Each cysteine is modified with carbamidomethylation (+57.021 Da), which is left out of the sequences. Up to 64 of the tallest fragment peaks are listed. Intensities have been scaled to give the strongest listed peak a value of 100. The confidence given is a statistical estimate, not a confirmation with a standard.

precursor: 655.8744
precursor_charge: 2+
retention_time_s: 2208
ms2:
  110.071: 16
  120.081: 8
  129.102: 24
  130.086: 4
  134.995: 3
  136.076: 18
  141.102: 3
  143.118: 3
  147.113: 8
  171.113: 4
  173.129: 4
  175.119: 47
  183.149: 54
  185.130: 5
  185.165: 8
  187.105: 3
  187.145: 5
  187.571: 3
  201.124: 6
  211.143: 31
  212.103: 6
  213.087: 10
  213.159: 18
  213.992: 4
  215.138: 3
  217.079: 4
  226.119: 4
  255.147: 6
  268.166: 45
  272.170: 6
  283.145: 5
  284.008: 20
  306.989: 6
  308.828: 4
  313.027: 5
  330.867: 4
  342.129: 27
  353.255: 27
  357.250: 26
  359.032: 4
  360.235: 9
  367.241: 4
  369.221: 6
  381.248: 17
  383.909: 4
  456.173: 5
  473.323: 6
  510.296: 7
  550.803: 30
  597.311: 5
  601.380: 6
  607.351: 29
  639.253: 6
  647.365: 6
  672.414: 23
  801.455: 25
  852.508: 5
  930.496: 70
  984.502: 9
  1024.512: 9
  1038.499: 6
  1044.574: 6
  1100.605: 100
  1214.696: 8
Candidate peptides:
* PLGIEEAQIGKR, firm, 99%
Modified residues: none; Elemental formula: C57H99N17O18; Monoisotopic mass: 1309.7354 Da; Error: -0.9 ppm; Matched intensity: 60%; Bonds covered: 10 of 11; Source protein: DNA-directed RNA polymerase I subunit RPA1 (POLR1A, O95602); Location: 242-253; Protein's organism: Homo sapiens
Interpreted peaks: internal LG-CO = 143.118, internal LG = 171.113, y1 = 175.119, a2 = 183.149, b2 = 211.143, b3 = 268.166, a4 = 353.255, y3 = 360.235, b4 = 381.248, y4 = 473.323, b5 = 510.296, y10^2 = 550.803, y5 = 601.380, y11^2 = 607.351, prec-NH3^2 = 647.365, y6 = 672.414, y7 = 801.455, y8 = 930.496, y10 = 1100.605

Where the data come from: The biological source of the sample is Homo sapiens. These are HCD spectra.